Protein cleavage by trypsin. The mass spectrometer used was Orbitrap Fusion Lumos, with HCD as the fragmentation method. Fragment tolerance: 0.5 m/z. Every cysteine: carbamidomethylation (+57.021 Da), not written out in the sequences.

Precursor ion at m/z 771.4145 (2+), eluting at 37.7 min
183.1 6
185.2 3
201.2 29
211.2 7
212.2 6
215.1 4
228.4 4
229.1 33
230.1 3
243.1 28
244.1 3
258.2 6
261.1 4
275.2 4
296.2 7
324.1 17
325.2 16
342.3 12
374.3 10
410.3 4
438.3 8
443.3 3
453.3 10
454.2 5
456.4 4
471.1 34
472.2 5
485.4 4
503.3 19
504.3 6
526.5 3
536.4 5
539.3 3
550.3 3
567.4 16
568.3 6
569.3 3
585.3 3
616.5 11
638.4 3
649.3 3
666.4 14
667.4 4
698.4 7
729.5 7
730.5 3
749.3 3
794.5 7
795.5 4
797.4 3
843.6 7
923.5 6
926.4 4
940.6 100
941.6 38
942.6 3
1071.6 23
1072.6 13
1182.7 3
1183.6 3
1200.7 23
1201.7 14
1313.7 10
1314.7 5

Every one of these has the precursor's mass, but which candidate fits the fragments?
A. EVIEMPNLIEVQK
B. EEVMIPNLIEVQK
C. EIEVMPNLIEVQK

A, which is EVIEMPNLIEVQK.

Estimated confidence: 99%
Marked peaks: 940.6 y8+, 941.6 y8+ M+1, 471.1 y8++, 229.1 b2+, 201.2 a2+, 1071.6 y9+, 1200.7 y10+, 503.3 y4+, 324.1 b3-H2O+, 1201.7 y10+ M+1, 1072.6 y9+ M+1, 342.3 b3+, 616.5 y5+, 374.3 y3+, 1313.7 y11+, 453.3 b4-H2O+, 843.6 y7+, 211.2 b2-H2O+, 729.5 y6+, 923.5 y8-NH3+, 258.2 y2-NH3+, 504.3 y4+ M+1, 536.4 y9++, 1314.7 y11+ M+1, 926.4 b8+, 485.4 y4-H2O+, 275.2 y2+, 443.3 a4+, 1182.7 y10-H2O+, 730.5 y6+ M+1